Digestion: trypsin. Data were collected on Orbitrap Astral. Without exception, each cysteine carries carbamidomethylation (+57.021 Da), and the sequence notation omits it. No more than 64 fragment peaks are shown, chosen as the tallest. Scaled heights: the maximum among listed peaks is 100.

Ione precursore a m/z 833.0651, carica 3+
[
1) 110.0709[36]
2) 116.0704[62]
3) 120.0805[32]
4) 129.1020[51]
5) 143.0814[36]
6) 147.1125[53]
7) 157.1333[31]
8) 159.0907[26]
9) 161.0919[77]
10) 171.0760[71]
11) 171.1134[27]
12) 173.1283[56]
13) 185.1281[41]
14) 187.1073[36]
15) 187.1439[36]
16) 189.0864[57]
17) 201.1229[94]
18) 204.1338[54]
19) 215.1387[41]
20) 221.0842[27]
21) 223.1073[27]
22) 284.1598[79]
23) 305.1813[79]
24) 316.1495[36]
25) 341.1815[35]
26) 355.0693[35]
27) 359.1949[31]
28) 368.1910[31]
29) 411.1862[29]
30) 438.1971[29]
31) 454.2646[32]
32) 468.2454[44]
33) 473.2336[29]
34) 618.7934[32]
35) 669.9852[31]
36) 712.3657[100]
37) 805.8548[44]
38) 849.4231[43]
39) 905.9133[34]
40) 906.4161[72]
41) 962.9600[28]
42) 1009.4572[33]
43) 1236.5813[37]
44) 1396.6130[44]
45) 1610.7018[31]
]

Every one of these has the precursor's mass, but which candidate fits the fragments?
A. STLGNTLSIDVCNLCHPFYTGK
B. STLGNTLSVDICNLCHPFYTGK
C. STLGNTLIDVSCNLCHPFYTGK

Answer: A, STLGNTLSIDVCNLCHPFYTGK. How many b and y ions match? 16 for A, 14 for B and 14 for C.

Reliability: 99%
Peak annotations:
147.1125: y1
204.1338: y2
305.1813: y3
468.2454: y4
712.3657: y6
849.4231: y7
1009.4572: y8
1236.5813: y10
618.7934: y10^2+
1396.6130: y11
1610.7018: y13
805.8548: y13^2+
905.9133: y15^2+
189.0864: b2
359.1949: b4
473.2336: b5
129.1020: y1-H2O
187.1073: y2-NH3
171.0760: b2-H2O
284.1598: b3-H2O
341.1815: b4-H2O
161.0919: a2
171.1134: internal LG
173.1283: internal LS-CO
187.1439: internal TL-CO
201.1229: internal LS
215.1387: internal TL
316.1495: internal SID
110.0709: Imm-H
120.0805: Imm-F
906.4161: y15^2+ iso1